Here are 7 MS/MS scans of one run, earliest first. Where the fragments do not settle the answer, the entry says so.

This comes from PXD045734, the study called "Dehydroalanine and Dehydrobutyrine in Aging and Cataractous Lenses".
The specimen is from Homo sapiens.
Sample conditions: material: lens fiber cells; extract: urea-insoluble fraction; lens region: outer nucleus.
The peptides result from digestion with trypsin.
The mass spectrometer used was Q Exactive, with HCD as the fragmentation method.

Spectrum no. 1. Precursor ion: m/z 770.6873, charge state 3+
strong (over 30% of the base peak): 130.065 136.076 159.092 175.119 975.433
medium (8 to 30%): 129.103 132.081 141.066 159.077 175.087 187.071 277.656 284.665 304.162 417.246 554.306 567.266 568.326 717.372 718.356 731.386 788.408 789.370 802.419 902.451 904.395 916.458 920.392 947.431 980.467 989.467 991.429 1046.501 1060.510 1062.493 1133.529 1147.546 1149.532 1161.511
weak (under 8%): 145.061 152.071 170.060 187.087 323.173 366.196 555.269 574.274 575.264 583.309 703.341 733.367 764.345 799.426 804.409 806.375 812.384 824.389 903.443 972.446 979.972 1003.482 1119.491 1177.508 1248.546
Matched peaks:
- y1 +R, 175.12
- y2 +E, 304.16
- y3 +I, 417.25
- y4 +H, 554.31
- y4++, 277.66
- y5 +Y, 717.37
- y6 +A, 788.41
- y7 +N, 902.45
- y9 +GS, 1046.50
- y10 +S, 1133.53
- y10++, 567.27
- y17++, 1062.49
- b2 +GE, 187.07
- b6, 789.37
- b7 +D, 904.40
- b8 +A, 975.43
- b9 +W(+15.99), 1177.51
- y8-NH3, 972.45
- a2, 159.08
- SG internal, 145.06
- PRWD internal, 555.27
- immonium Y, 136.08
- immonium W, 159.09
Interpretation: GEYPRWDAW(+15.99)SGSNAYHIER 60%; alternatively another sequence or form 40%

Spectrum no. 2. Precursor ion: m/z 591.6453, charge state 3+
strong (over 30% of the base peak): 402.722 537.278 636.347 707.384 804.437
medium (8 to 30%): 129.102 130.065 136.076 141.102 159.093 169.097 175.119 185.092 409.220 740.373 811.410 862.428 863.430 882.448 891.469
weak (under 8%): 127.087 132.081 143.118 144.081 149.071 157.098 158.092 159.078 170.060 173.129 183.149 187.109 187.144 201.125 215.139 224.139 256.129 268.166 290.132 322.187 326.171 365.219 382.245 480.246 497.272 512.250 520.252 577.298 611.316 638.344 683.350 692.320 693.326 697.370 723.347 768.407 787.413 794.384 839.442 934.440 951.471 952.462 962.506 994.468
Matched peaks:
- y1 +R, 175.12
- y2 +F, 322.19
- y3 +S, 409.22
- y4 +Q, 537.28
- y5 +V, 636.35
- y6 +A, 707.38
- y7 +P, 804.44
- y7++, 402.72
- y8 +S, 891.47
- y9 +A, 962.51
- b3 +(+43.01)-KPI, 382.25
- b4 +D, 497.27
- b5 +W, 683.35
- b6 +G, 740.37
- b7 +A, 811.41
- b8 +A, 882.45
- y1-NH3, 158.09
- y4-NH3, 520.25
- y7-NH3, 787.41
- b3-NH3, 365.22
- b4-NH3, 480.25
- b6-NH3, 723.35
- b7-NH3, 794.38
- b9-H2O, 951.47
- PA-CO internal, 141.10
- SP-CO internal, 157.10
- AS internal, 159.08
- PA internal, 169.10
- SP internal, 185.09
- ASP internal, 256.13
- PAV internal, 268.17
- PID internal, 326.17
- PIDW internal, 512.25
- immonium W, 159.09
Interpretation: (+43.01)-KPIDWGAASPAVQSFR 80%; alternatively another sequence or form 20%

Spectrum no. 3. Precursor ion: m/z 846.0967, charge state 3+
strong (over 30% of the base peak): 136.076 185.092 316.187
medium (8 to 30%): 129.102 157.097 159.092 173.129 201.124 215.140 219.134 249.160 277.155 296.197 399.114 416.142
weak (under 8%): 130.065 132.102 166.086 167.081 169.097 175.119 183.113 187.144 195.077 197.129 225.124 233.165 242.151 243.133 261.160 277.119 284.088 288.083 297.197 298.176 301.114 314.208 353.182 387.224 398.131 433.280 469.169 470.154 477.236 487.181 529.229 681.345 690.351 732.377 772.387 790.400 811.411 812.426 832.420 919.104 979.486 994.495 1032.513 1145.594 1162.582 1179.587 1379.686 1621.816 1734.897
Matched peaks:
- y1 +L, 132.10
- y2 +S, 219.13
- y3 +P, 316.19
- y4 +A, 387.22
- b2 +IS, 201.12
- b3 +L, 314.21
- b8, 832.42
- b9 +F, 979.49
- b13, 1379.69
- b13++, 690.35
- b15 +IE, 1621.82
- b15++, 811.41
- b16 +I, 1734.90
- y3-H2O, 298.18
- b2-H2O, 183.11
- b3-H2O, 296.20
- b13-H2O++, 681.35
- a2, 173.13
- GDD internal, 288.08
- QGD internal, 301.11
- QGDD internal, 416.14
- SLFE internal, 477.24
Interpretation: ISLFEGANFKGNTIEIQGDDAPSL 90%

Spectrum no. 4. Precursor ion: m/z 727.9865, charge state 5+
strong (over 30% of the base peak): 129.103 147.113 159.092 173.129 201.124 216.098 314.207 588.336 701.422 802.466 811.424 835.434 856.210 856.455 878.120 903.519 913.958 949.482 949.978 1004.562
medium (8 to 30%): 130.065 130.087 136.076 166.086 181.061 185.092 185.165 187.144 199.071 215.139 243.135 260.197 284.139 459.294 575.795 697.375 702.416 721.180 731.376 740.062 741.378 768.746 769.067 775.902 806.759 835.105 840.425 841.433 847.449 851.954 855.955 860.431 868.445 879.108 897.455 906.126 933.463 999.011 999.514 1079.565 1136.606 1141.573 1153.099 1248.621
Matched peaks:
- y1 +K, 147.11
- y2 +I, 260.20
- y4 +QA, 459.29
- y5 +E, 588.34
- y6 +L, 701.42
- y7 +T, 802.47
- y8 +T, 903.52
- y9 +T, 1004.56
- y19++, 1079.57
- b2 +SQ, 216.10
- b10, 1141.57
- b19+++, 731.38
- b20++ +L, 1153.10
- b20+++, 769.07
- b22+++ +QA, 835.43
- b23+++ +Q, 878.12
- y1-H2O, 129.10
- y1-NH3, 130.09
- y3-NH3, 314.21
- b2-NH3, 199.07
Interpretation: SQLEEGREVLSHLQ(+0.98)AQ(+0.98)RVELQAQTTTLEQAIK 40%; alternatively SQLEEGREVLSHLQ(+0.98)AQRVELQAQTTTLEQAIK picked at isotope +1 15%; alternatively SQLEEGREVLSHLQAQRVELQAQ(+0.98)TTTLEQAIK picked at isotope +1 10%; alternatively SQLEEGREVLSHLQ(+0.98)AQRVELQ(+0.98)AQTTTLEQAIK 5%; alternatively another sequence or form 30%

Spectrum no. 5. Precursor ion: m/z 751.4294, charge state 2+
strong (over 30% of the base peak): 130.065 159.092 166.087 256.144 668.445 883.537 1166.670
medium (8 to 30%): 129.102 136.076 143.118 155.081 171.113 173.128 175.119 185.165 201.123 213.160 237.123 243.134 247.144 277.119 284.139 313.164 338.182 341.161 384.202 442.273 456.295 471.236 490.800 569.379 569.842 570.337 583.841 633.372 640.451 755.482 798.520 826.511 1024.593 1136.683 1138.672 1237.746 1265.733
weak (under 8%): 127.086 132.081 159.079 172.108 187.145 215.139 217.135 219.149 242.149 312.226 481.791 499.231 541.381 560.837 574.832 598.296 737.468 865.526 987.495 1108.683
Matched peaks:
- y1 +F, 166.09
- y2 +A, 237.12
- b4, 456.30
- b5 +I, 569.38
- b6 +V, 668.45
- b7 +S, 755.48
- b8 +A, 826.51
- b9 +G, 883.54
- b9++, 442.27
- b10++ +P, 490.80
- b11 +W, 1166.67
- b11++, 583.84
- b12 +V, 1265.73
- b12++, 633.37
- b7-H2O, 737.47
- b9-H2O, 865.53
- b10-H2O++, 481.79
- b11-H2O++, 574.83
- a5, 541.38
- a6, 640.45
- a8, 798.52
- a11, 1138.67
- a12, 1237.75
- GP-CO internal, 127.09
- VA-CO internal, 143.12
- GP internal, 155.08
- VA internal, 171.11
- SI-CO internal, 173.13
- IV-CO internal, 185.17
- SI internal, 201.12
- IV internal, 213.16
- PW-CO internal, 256.14
- PW internal, 284.14
- GPW internal, 341.16
- immonium W, 159.09
Interpretation: VRSIIVSAGPWVAF 99%

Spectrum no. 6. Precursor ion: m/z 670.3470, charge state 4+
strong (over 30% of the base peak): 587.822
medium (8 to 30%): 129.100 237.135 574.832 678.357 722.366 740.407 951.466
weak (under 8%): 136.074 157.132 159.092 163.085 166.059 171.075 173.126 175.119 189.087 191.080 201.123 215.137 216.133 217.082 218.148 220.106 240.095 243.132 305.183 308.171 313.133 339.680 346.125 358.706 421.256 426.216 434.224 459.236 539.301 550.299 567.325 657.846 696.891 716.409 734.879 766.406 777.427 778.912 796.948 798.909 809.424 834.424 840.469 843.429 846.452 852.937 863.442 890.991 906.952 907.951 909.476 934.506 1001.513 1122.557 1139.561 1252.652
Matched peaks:
- y14++, 907.95
- y15++ +S, 951.47
- b2 +VH, 237.14
- b3 +A, 308.17
- b4 +L, 421.26
- b5 +E, 550.30
- b6 +Q, 678.36
- b6++, 339.68
- b7 +V, 777.43
- y1-H2O, 129.10
- y2-H2O, 216.13
- b8-H2O, 846.45
Interpretation: VHALEQVSQELETQLRM(+15.99)H(+57.02)LESK 20%; alternatively VHALEQVSQELETQLRM(+15.99)HLE(+57.02)SK 5%; alternatively VHALEQVSQELE(+57.02)TQLRM(+15.99)HLESK 5%; alternatively VHALEQVSQE(+57.02)LETQLRM(+15.99)HLESK 5%; alternatively another sequence or form 65%

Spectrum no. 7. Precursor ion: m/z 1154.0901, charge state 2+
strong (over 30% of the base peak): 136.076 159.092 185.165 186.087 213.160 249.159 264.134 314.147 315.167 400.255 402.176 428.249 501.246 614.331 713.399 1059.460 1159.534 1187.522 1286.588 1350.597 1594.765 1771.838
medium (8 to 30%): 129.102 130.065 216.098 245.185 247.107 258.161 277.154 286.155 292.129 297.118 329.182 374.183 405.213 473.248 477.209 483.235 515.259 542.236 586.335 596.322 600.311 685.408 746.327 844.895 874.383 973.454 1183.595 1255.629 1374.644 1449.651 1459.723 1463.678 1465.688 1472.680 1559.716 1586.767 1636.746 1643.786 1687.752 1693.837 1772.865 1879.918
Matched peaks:
- y2 +IL, 245.19
- y14, 1594.77
- y15 +V, 1693.84
- y16 +W, 1879.92
- b2 +VL, 213.16
- b5 +SGA, 428.25
- b6 +W, 614.33
- b7 +V, 713.40
- b11, 1183.60
- b15, 1586.77
- b16 +G, 1643.79
- b17 +Q, 1771.84
- b6-H2O, 596.32
- a2, 185.17
- a5, 400.26
- a6, 586.34
- a7, 685.41
- SGA internal, 216.10
- QGQ internal, 314.15
- LSGA internal, 329.18
- SGAW internal, 402.18
- QYI internal, 405.21
- GQQY internal, 477.21
- immonium Y, 136.08
- immonium W, 159.09
Interpretation: VLSGAWVGFEHAGFQGQQYIL 90%